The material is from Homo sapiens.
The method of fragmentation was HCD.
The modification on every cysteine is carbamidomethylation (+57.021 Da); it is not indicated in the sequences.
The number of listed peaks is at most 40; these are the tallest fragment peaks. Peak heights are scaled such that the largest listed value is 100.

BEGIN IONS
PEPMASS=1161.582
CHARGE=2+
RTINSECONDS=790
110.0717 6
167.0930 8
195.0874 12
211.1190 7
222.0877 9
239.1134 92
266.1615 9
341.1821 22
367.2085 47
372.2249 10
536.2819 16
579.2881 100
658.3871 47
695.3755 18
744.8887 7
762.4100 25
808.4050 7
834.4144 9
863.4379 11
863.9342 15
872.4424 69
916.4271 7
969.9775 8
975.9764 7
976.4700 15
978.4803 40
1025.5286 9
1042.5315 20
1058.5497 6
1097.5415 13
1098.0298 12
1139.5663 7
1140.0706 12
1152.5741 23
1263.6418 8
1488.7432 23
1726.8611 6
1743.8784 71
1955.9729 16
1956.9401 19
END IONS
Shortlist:
1) THKPDPGTPQHTSSRPPEPQK [probable, 90%]
Mods: none; Intensity explained: 77%; Species: Homo sapiens; Neutral mass: 2321.149 Da
Assigned peaks:
110.0717,H immonium
211.1190,a2
239.1134,b2
266.1615,int. HK
341.1821,int. KPD
367.2085,b3
372.2249,y3
579.2881,b5
695.3755,y6
744.8887,y13^2
834.4144,b8
863.4379,y16-H2O^2
863.9342,y16-NH3^2
872.4424,y16^2
969.9775,y18-NH3^2
975.9764,b18^2
976.4700,b18^2 13C
978.4803,y18^2
1025.5286,y9
1042.5315,y19^2
1152.5741,prec-H2O^2
1263.6418,y11
1488.7432,y13
1726.8611,y16-NH3
1743.8784,y16
1955.9729,y18